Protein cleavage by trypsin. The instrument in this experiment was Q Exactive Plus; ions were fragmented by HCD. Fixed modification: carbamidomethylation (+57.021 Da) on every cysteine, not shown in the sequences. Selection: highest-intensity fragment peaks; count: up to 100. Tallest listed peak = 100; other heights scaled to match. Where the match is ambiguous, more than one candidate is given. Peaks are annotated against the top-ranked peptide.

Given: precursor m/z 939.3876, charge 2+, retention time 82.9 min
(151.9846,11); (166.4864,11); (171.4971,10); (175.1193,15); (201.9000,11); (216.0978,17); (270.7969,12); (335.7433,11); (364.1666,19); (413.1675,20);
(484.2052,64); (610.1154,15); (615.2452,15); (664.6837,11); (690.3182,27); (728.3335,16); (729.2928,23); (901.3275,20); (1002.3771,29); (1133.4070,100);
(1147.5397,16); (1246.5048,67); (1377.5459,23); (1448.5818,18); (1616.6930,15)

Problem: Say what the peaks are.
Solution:
  364.1666 y3
  729.2928 y6
  901.3275 y8
  1002.3771 y9
  1133.4070 y10
  1246.5048 y11
  1377.5459 y12
  1448.5818 y13
  216.0978 b2
  413.1675 b4-NH3
  484.2052 b5-NH3
  615.2452 b6-NH3
  728.3335 b7-NH3

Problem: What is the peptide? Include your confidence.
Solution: QSVDAMLMTGDSYDCGK
Conf.: confident, 99%